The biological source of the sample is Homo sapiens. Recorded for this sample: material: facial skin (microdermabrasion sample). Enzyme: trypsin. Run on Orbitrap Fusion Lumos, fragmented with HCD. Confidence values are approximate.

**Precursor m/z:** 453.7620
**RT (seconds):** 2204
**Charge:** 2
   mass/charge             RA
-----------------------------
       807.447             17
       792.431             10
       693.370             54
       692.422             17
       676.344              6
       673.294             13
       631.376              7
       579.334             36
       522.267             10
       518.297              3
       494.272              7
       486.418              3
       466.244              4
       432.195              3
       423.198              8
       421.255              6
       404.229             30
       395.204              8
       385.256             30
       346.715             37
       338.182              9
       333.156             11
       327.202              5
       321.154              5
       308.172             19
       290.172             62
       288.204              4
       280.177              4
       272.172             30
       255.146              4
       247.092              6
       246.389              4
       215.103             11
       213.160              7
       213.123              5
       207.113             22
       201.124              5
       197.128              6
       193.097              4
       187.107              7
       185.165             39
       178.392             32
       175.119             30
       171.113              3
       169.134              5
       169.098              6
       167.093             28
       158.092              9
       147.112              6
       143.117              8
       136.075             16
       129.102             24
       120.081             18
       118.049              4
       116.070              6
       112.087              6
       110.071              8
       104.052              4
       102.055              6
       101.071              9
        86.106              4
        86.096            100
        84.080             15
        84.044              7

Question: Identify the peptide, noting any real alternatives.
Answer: VDLH[Carbamidomethyl]LPR (very likely, 90%)

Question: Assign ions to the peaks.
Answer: 86.096 -> imm. L/I, 110.071 -> imm. H, 112.087 -> imm. R-NH3, 158.092 -> y1-NH3, 175.119 -> y1, 187.107 -> a2, 215.103 -> b2, 255.146 -> y2-NH3, 272.172 -> y2, 280.177 -> internal-LH[Carbamidomethyl]-CO, 290.172 -> y4²⁺, 308.172 -> internal-LH[Carbamidomethyl], 346.715 -> y5²⁺, 385.256 -> y3, 404.229 -> y6²⁺, 421.255 -> internal-LH[Carbamidomethyl]L, 423.198 -> internal-DLH[Carbamidomethyl], 494.272 -> a4, 522.267 -> b4, 579.334 -> y4, 692.422 -> y5, 807.447 -> y6

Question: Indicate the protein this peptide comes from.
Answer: Serpin B3 (SERPINB3, P29508), residues 280 to 286; the same sequence is also encoded elsewhere (other genes: 1).

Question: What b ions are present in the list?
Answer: b2 and b4.